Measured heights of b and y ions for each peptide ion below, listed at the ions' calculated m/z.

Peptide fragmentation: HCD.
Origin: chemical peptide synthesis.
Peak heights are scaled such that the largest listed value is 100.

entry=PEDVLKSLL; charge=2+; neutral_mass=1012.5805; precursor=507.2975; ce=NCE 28
# Ion m/z	norm. int.	label
787.492	100	y7
227.103	81	b2
916.535	60	y8
342.130	52	b3
554.282	50	b5
441.198	46	b4
441.750	45	b8^2+
573.397	43	y5
460.313	37	y4
132.102	26	y1
682.377	22	b6
769.409	22	b7
245.186	20	y2
882.493	19	b8
672.465	18	y6
385.208	16	b7^2+
332.218	6	y3
341.692	2	b6^2+
$$$$

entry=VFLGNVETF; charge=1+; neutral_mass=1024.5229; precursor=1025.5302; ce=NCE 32
# Ion m/z	norm. int.	label
247.144	100	b2
531.293	69	b5
630.361	40	b6
267.134	22	y2
360.228	21	b3
166.086	18	y1
417.250	14	b4
396.177	7	y3
495.245	7	y4
759.404	4	b7
$$$$

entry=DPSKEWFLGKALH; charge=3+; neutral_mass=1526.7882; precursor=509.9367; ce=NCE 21
# Ion m/z	norm. int.	label
525.314	100	y5
156.077	65	y1
658.362	53	y11^2+
686.867	48	b12^2+
638.398	45	y6
319.703	42	y6^2+
445.706	33	b7^2+
890.404	30	b7
502.248	30	b8^2+
263.161	20	y5^2+
550.798	18	y9^2+
486.277	18	y8^2+
614.846	16	y10^2+
743.336	15	b6
213.087	11	b2
557.257	10	b5
468.293	10	y4
393.237	10	y7^2+
340.198	10	y3
1003.488	8	b8
630.325	7	b11^2+
428.214	7	b4
300.119	6	b3
785.467	6	y7
372.172	5	b6^2+
$$$$

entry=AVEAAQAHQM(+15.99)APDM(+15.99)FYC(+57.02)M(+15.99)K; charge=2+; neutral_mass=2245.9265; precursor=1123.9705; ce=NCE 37
# Ion m/z	norm. int.	label
1124.515	100	b11
171.113	74	b2
906.443	71	b9
778.384	63	b8
300.155	60	b3
294.148	48	y2
371.193	44	b4
617.242	43	y4
1053.478	40	b10
454.179	35	y3
641.325	31	b7
$$$$

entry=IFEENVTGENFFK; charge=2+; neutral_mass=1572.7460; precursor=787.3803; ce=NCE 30
# Ion m/z	norm. int.	label
842.404	100	y7
261.160	48	b2
1313.601	47	y11
741.357	42	y6
1055.516	40	y9
941.473	36	y8
1184.558	29	y10
147.113	20	y1
555.293	20	y4
390.202	13	b3
1460.669	12	y12
294.181	11	y2
633.288	10	b5
441.250	9	y3
732.356	8	b6
684.335	7	y5
$$$$

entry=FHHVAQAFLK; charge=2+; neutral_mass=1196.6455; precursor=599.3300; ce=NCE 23
# Ion m/z	norm. int.	label
913.525	100	y8
285.135	90	b2
776.466	28	y7
457.266	26	y8^2+
422.194	20	b3
525.796	19	y9^2+
677.398	15	y6
147.113	7	y1
521.262	5	b4
1051.547	5	b9
260.197	5	y2
526.277	4	b9^2+
$$$$

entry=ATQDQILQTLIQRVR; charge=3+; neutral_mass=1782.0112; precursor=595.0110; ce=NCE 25
# Ion m/z	norm. int.	label
805.970	100	y13^2+
741.941	92	y12^2+
563.856	35	y9^2+
684.428	28	y11^2+
620.398	24	y10^2+
173.092	18	b2
856.494	10	y14^2+
507.314	9	y8^2+
416.178	4	b4
443.285	3	y7^2+
544.236	2	b5
657.320	1	b6
301.151	1	b3
336.219	1	y5^2+
$$$$